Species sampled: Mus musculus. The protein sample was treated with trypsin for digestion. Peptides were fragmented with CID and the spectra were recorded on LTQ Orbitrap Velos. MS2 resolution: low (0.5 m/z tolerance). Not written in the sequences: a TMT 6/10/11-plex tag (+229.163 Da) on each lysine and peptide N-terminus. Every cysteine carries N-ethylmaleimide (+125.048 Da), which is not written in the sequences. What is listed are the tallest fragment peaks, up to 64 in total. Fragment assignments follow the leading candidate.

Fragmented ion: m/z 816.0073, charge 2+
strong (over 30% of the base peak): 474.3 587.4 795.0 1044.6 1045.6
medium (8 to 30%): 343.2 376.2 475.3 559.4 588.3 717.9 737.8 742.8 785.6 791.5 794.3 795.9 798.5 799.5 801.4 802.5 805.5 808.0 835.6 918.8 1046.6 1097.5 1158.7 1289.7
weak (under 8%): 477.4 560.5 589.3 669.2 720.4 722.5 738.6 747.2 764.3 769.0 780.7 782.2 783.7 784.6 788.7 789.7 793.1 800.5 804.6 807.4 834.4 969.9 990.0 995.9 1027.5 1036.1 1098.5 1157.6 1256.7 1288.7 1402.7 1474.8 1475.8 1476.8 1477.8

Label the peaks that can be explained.
376.2 y1 +K, 477.4 y2 +T, 720.4 y5 +GSV, 834.4 y6 +N, 1044.6 y8 +PI, 1157.6 y9 +I, 1288.7 y10 +M, 343.2 b1 +I, 474.3 b2 +M, 587.4 b3 +I, 559.4 a3

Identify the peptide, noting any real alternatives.
IMIPINGSVTK, probability 99%

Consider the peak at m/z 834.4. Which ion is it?
The ion at m/z 834.4 is y6, corresponding to the last 6 residues (NGSVTK), charge 1+.

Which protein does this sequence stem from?
3'-5' exoribonuclease HELZ2 (Helz2, E9QAM5), residues 1448 to 1458; number of other genes with the same peptide: 1.

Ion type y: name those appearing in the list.
y1, y2, y5, y6, y8, y9 and y10.